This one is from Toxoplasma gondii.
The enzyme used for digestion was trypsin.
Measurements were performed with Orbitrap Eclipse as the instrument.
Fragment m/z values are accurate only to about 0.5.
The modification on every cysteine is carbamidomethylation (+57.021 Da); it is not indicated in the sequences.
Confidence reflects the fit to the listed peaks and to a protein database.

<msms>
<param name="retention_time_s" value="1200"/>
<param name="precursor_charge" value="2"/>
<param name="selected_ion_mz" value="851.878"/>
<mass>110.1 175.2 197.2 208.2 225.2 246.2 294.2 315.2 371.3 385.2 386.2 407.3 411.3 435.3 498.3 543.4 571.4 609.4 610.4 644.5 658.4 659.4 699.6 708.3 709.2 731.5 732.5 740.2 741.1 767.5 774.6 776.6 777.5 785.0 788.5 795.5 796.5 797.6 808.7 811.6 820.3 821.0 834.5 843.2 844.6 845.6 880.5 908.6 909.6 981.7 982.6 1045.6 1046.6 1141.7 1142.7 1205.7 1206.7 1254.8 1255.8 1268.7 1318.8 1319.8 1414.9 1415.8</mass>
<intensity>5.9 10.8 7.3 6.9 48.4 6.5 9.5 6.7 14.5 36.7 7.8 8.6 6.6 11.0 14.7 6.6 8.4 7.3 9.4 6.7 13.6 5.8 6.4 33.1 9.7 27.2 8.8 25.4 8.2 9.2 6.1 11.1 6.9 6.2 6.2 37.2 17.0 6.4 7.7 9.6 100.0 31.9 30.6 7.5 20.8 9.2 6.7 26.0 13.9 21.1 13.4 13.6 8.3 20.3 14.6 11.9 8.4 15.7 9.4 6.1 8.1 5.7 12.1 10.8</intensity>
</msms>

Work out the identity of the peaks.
[(110.1, "imm(H)"), (175.2, "y1"), (197.2, "a2"), (208.2, "b2-NH3"), (225.2, "b2"), (385.2, "b3"), (386.2, "b3 iso1"), (435.3, "y3"), (498.3, "b4"), (658.4, "b5"), (659.4, "b5 iso1"), (708.3, "y6 or b12(2+)"), (740.2, "y12(2+)"), (767.5, "a6"), (795.5, "y7"), (796.5, "y7 iso1"), (808.7, "y13(2+)"), (843.2, "parent-H2O(2+)"), (880.5, "a7"), (908.6, "y8"), (909.6, "y8 iso1"), (1045.6, "y9"), (1046.6, "y9 iso1"), (1205.7, "y10"), (1206.7, "y10 iso1"), (1268.7, "b11"), (1318.8, "y11"), (1319.8, "y11 iso1")]

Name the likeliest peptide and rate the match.
SHCLCHLSTGDM(ox)LR
Confidence: 99%

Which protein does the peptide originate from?
Adenylate kinase, putative (TGME49_224900, A0A125YJX9), residues 59 to 72.

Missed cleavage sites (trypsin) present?
Zero missed sites.

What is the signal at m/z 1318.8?
The signal at m/z 1318.8 is annotated y11: the last 11 residues (LCHLSTGDMLR), charge 1+.

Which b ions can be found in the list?
b2, b3, b4, b5 and b11.